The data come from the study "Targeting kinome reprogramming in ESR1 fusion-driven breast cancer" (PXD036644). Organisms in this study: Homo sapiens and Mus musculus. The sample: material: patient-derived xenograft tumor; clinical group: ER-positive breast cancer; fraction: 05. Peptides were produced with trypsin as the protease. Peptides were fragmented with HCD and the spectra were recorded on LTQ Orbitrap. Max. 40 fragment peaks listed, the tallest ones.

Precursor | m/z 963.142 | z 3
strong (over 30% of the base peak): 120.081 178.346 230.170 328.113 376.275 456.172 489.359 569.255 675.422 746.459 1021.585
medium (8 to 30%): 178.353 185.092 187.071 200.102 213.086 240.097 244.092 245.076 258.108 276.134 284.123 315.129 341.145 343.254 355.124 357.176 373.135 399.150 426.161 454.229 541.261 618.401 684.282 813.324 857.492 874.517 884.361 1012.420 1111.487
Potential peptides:
* DPDAGIDEAQVEQDAQALFQAGELK[+229.1629] (prob. 99%)
PTMs: a TMT 6/10/11-plex tag on K25; Chemical formula: C121[13C]4H196N31[15N]O46; Theoretical neutral mass: 2886.4086 Da; Explained intensity: 93%; Bond coverage: 17 of 24; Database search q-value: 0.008; Measured neutral mass: 2886.404 Da
Matched peaks: immonium F (120.081), a2 (185.092), internal-DA (187.071), internal-AQ (200.102), b2 (213.086), tag ion (230.170), internal-EQ-H2O (240.097), internal-QD (244.092), internal-DE (245.076), internal-EQ (258.108), internal-FQ (276.134), internal-PDA (284.123), internal-QDA (315.129), b3 (328.113), internal-PDAG (341.145), internal-EQD-H2O (355.124), internal-QVE (357.176), internal-EQD (373.135), y1 (376.275), b4 (399.150), internal-PDAGI (454.229), b5 (456.172), y2 (489.359), a6 (541.261), b6 (569.255), y3 (618.401), y4 (675.422), b7 (684.282), y5 (746.459), b8 (813.324), y6-NH3 (857.492), y6 (874.517), b9 (884.361), b10 (1012.420), y7 (1021.585), b11 (1111.487)